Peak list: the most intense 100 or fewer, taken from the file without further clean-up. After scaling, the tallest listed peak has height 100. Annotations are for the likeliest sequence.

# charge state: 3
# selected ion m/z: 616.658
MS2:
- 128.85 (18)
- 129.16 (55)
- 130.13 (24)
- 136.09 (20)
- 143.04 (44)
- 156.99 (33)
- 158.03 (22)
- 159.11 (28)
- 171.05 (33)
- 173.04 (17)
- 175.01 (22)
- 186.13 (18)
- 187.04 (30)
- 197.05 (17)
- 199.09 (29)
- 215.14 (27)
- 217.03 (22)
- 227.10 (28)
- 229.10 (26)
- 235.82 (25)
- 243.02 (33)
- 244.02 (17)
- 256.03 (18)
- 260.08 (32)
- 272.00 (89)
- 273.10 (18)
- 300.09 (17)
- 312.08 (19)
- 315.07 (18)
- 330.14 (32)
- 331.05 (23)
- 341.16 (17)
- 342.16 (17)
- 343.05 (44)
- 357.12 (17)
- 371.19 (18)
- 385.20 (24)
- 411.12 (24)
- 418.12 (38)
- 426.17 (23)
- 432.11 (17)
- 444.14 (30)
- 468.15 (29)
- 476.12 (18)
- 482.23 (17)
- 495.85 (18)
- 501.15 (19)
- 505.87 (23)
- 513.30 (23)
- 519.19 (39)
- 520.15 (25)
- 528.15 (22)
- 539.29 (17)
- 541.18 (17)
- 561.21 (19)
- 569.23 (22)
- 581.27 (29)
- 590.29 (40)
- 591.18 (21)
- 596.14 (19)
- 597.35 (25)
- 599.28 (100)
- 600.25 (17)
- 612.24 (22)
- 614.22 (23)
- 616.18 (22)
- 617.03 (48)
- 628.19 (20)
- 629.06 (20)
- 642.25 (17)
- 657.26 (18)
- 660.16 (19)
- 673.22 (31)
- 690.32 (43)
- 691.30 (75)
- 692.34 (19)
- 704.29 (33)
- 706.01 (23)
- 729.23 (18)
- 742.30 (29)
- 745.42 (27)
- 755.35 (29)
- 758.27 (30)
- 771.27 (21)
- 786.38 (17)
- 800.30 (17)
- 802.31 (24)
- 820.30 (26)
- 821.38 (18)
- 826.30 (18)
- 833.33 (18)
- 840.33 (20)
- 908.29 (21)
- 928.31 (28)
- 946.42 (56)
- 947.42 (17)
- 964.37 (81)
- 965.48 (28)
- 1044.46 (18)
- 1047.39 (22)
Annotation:
260.08 y2
418.12 y4
519.19 y5
590.29 y6
691.30 y7
820.30 y8
964.37 y10
156.99 b2
272.00 b3
343.05 b4
569.23 b6
300.09 y3-NH3
501.15 y5-H2O
802.31 y8-H2O
315.07 a4
591.18 y6 iso1
692.34 y7 iso1
965.48 y10 iso1
Proposed sequence: GVDAILDTVGSETATTGLK (prob. 99%)
Modified residues: none | Explained intensity: 25% | Backbone bonds with an ion: 11 of 18 | Protein match: Alcohol dehydrogenase, zinc-binding (Tery_0562, Q118R4) | Stretches of unproven order: G1-V2, D7-V9, G10-S11, T16-G17, L18-K19

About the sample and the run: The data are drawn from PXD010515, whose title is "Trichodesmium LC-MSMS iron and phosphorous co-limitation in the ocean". The sample analysed here came from Trichodesmium erythraeum IMS101. The proteins underwent trypsin digestion. MS instrument: Orbitrap Fusion. Expect fragment mass errors of up to 0.5 m/z.